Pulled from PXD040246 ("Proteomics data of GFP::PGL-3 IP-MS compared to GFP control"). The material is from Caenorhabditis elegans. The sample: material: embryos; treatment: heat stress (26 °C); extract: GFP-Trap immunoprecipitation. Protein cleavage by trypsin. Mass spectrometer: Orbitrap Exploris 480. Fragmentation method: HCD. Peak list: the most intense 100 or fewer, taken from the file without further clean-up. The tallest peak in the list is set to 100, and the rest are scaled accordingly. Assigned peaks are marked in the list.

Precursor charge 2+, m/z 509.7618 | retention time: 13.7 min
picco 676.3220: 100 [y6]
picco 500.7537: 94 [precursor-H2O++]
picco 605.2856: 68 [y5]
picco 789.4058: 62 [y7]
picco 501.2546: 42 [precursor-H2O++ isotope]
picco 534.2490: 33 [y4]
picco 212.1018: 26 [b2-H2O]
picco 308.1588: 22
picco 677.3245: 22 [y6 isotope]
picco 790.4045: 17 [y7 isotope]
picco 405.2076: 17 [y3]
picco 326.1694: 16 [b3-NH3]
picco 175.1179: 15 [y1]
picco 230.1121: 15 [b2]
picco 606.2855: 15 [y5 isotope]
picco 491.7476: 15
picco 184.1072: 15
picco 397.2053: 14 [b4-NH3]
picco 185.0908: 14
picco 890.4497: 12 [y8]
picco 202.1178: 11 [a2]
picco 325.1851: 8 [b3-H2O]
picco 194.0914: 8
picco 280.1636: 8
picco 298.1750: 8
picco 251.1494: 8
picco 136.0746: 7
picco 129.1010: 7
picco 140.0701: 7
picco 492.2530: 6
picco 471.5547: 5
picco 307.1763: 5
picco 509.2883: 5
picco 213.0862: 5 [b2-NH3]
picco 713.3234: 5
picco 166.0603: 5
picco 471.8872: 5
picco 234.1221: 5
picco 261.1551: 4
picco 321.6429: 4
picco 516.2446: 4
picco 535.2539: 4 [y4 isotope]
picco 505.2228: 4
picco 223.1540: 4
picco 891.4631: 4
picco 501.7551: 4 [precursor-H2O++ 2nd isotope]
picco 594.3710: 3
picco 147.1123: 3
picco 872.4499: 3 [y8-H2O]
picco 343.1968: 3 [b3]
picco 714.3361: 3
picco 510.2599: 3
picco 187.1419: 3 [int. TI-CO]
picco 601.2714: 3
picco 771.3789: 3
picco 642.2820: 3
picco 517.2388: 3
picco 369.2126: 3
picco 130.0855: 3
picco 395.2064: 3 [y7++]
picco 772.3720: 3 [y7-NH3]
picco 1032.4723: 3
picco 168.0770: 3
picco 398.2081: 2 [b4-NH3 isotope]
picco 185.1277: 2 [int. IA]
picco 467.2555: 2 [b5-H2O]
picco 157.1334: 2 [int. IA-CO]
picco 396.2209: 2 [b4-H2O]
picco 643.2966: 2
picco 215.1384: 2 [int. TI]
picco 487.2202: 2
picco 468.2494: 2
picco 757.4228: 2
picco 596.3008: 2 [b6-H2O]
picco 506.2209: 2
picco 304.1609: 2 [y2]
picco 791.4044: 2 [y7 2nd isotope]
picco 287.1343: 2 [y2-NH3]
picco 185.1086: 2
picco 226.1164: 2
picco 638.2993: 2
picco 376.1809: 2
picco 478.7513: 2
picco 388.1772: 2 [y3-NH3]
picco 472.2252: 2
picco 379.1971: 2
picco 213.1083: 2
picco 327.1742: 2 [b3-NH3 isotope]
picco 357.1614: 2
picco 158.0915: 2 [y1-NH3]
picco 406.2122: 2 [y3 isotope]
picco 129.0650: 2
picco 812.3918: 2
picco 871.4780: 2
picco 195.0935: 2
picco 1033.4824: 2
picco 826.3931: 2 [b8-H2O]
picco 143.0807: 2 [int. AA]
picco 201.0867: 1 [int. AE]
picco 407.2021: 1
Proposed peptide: QTIAAETER - 0.99
Mods: none
Monoisotopic mass: 1017.5091 Da
Precursor mass error: -0.0 ppm
Matched intensity: 72%
Bond coverage: 8 of 8
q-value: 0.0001
Protein match: Bifunctional glyoxylate cycle protein (icl-1, Q10663)
Species: Caenorhabditis elegans
Stretches of unproven order: none